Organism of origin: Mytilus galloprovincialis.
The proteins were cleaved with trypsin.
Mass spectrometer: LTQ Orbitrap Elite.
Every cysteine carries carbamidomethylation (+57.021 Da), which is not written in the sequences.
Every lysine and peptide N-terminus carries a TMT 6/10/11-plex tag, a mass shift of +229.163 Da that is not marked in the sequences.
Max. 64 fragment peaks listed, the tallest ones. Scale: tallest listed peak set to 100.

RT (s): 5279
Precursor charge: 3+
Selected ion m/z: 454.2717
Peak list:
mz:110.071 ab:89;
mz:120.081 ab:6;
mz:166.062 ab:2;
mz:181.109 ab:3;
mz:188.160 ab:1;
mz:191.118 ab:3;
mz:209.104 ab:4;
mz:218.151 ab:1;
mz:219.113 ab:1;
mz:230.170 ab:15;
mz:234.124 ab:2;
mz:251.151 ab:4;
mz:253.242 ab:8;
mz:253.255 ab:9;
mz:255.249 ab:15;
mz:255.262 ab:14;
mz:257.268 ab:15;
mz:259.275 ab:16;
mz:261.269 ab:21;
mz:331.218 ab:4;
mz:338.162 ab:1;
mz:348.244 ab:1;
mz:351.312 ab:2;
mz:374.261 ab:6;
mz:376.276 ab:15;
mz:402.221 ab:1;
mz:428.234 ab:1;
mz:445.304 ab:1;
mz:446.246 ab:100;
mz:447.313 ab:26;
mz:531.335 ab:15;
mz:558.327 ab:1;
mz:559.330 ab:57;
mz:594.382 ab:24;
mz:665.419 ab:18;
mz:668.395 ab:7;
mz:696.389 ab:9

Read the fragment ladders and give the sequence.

The precursor at m/z 454.2717 with charge 3+ has a neutral mass of 1359.793 Da.

Beginning at water plus a proton (19.018), read the y ions from the C-terminus:
y1 376.276: +357.258 = K(+229.16)
y2 447.313: +71.037 = A
y3 594.382: +147.069 = F
y4 665.419: +71.037 = A
Remainder from the last y ion to MH+: 695.38 = a gap (residues unknown)

b ions read from the N-terminal end; the starting point is a proton (1.007):
b1 331.218: +330.211 = T with the terminal +229.16
b2 446.246: +115.028 = D
b3 559.330: +113.084 = L/I
b4 696.389: +137.059 = H

Result: TDLHAFAK, 1359.792 Da (calculated). Caveat: nothing in these steps tells L from I.

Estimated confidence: secure
Marked peaks: imm(H) = 110.071, imm(F) = 120.081, internal-HA-CO = 181.109, internal-AF-CO = 191.118, internal-HA = 209.104, internal-AF = 219.113, cleaved tag = 230.170, internal-LH = 251.151, b1 = 331.218, y1 = 376.276, b2-H2O = 428.234, b2 = 446.246, y2 = 447.313, a3 = 531.335, b3 = 559.330, y3 = 594.382, y4 = 665.419, a4 = 668.395, b4 = 696.389